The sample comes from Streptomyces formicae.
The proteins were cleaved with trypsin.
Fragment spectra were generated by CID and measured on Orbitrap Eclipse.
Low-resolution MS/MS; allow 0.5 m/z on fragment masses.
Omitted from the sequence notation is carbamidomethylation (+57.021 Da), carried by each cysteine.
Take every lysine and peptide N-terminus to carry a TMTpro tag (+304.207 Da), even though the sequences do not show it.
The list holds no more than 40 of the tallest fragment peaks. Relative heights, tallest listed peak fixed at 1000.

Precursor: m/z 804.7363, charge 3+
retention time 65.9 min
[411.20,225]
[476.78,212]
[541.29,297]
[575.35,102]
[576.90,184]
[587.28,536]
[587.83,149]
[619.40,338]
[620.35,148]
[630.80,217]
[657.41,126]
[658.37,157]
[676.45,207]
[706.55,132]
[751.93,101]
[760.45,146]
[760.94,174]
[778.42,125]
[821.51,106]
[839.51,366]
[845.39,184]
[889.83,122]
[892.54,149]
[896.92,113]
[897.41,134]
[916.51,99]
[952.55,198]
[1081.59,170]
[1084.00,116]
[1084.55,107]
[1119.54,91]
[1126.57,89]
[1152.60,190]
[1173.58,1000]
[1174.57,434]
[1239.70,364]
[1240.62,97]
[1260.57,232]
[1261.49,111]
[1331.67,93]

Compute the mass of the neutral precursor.
2411.187 Da, from (m/z − 1.00728) × 3.

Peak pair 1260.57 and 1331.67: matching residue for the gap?
Taking the difference yields 71.10, in agreement with alanine (A), residue mass 71.04.

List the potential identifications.
  QAATYLEASPCAYEHAVAR (0.99)

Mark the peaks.
y7 845.39, y8 +A 916.51, y10 +PC 1173.58, y10++ 587.28, y11 +S 1260.57, y11++ 630.80, y12 +A 1331.67, b3 +QAA 575.35, b4 +T 676.45, b5 +Y 839.51, b6 +L 952.55, b7 +E 1081.59, b8 +A 1152.60, b9 +S 1239.70, b17++ 1084.00, b18++ +A 1119.54, y12-H2O++ 657.41, y14-H2O++ 778.42, b4-H2O 658.37, b5-H2O 821.51, y10 M+1 1174.57, b9 M+1 1240.62, y11 M+1 1261.49

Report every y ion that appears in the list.
y7, y8, y10, y11 and y12.

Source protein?
Cys-tRNA(Pro) deacylase YbaK (KY5_7030, A0A291QKF2), residues 824 to 842.